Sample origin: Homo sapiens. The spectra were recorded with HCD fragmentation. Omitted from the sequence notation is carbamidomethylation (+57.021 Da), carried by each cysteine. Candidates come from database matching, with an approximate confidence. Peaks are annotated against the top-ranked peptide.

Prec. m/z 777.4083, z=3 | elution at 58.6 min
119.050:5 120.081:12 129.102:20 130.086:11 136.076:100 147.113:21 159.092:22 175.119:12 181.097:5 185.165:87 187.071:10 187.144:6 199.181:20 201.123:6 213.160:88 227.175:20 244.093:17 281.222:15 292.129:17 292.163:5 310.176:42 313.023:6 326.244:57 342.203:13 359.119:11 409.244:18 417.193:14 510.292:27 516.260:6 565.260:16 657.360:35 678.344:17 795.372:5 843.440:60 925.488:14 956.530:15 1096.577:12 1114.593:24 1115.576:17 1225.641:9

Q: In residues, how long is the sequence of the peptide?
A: 20 amino acid residues.

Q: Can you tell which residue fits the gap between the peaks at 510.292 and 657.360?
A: Between the peaks lies a gap of 147.068, matching phenylalanine (F), for which the residue mass is 147.068.

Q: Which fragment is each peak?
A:
147.11,y(1)
310.18,y(2)
409.24,y(3)
510.29,y(4)
657.36,y(5)
843.44,y(6)
956.53,y(7)
1114.59,y(9)
213.16,b(2)
326.24,b(3)
129.10,y(1)-H2O
130.09,y(1)-NH3
1096.58,y(9)-H2O
185.17,a(2)
187.07,int DA
199.18,int LL-CO
201.12,int TV
227.18,int LL
244.09,int DQ
292.13,int QY
342.20,int LLD
359.12,int DAGD
120.08,immonium F
136.08,immonium Y
159.09,immonium W

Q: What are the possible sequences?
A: VLLLDAGDQYQGTIWFTVYK
Certainty: very strong

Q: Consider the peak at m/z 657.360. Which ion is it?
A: The signal at m/z 657.360 corresponds to y(5), namely the last 5 residues (FTVYK), charge 1+.

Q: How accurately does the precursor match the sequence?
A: theoretical_mz=777.4071; error=+1.6 ppm.

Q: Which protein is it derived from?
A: 5'-nucleotidase (NT5E, P21589), residues 78 to 97.